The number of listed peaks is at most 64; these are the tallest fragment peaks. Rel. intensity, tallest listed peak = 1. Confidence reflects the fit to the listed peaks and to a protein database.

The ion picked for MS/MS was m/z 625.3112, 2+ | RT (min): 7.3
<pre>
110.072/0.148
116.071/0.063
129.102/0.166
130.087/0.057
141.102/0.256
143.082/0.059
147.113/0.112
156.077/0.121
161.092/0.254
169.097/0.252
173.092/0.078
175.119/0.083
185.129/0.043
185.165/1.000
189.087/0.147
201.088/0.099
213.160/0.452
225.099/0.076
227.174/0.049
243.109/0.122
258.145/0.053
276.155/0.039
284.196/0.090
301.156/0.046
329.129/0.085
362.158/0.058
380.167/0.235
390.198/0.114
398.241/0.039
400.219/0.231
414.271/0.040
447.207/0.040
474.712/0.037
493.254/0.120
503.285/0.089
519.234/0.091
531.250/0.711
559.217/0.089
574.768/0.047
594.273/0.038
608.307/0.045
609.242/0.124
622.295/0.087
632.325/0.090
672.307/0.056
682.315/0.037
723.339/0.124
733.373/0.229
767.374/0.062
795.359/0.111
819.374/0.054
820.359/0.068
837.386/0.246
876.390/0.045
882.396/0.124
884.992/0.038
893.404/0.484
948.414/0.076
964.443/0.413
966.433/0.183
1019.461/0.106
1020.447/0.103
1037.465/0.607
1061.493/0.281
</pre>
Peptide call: VIAENTELHSH (prob. 0.99)
Mods: none | Error: -1.6 ppm | Neutral mass: 1248.608 Da
Peak assignments:
<pre>
110.072/0.148 imm H
116.071/0.063 n/a
129.102/0.166 n/a
130.087/0.057 n/a
141.102/0.256 n/a
143.082/0.059 n/a
147.113/0.112 n/a
156.077/0.121 y1
161.092/0.254 n/a
169.097/0.252 n/a
173.092/0.078 internal AE-28
175.119/0.083 n/a
185.129/0.043 internal IA
185.165/1.000 a2
189.087/0.147 n/a
201.088/0.099 internal AE
213.160/0.452 b2
225.099/0.076 y2-18
227.174/0.049 n/a
243.109/0.122 y2
258.145/0.053 n/a
276.155/0.039 n/a
284.196/0.090 b3
301.156/0.046 n/a
329.129/0.085 n/a
362.158/0.058 y3-18
380.167/0.235 y3
390.198/0.114 n/a
398.241/0.039 n/a
400.219/0.231 n/a
414.271/0.040 n/a
447.207/0.040 n/a
474.712/0.037 y8-18(2+)
493.254/0.120 y4
503.285/0.089 n/a
519.234/0.091 y9(2+)
531.250/0.711 n/a
559.217/0.089 n/a
574.768/0.047 n/a
594.273/0.038 n/a
608.307/0.045 n/a
609.242/0.124 n/a
622.295/0.087 y5
632.325/0.090 n/a
672.307/0.056 n/a
682.315/0.037 n/a
723.339/0.124 y6
733.373/0.229 n/a
767.374/0.062 n/a
795.359/0.111 n/a
819.374/0.054 y7-18
820.359/0.068 y7-17
837.386/0.246 y7
876.390/0.045 n/a
882.396/0.124 n/a
884.992/0.038 n/a
893.404/0.484 n/a
948.414/0.076 y8-18
964.443/0.413 n/a
966.433/0.183 y8
1019.461/0.106 y9-18
1020.447/0.103 y9-17
1037.465/0.607 y9
1061.493/0.281 n/a
</pre>

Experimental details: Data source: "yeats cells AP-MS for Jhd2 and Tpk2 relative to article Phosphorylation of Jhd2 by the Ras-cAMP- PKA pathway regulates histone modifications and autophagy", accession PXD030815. The sample material stems from Saccharomyces cerevisiae. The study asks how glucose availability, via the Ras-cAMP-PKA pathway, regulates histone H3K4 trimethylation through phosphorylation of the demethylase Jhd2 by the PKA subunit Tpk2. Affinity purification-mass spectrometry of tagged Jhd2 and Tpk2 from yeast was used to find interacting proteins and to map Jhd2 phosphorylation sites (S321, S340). Sample details: material: affinity-purified protein complexes from cell lysate; medium: YPD rich medium; time: grown to OD600 1.0; extract: anti-FLAG or IgG bead affinity purification, on-bead trypsin digest. For digestion, trypsin was used. Spectra were recorded on Q Exactive HF using HCD fragmentation.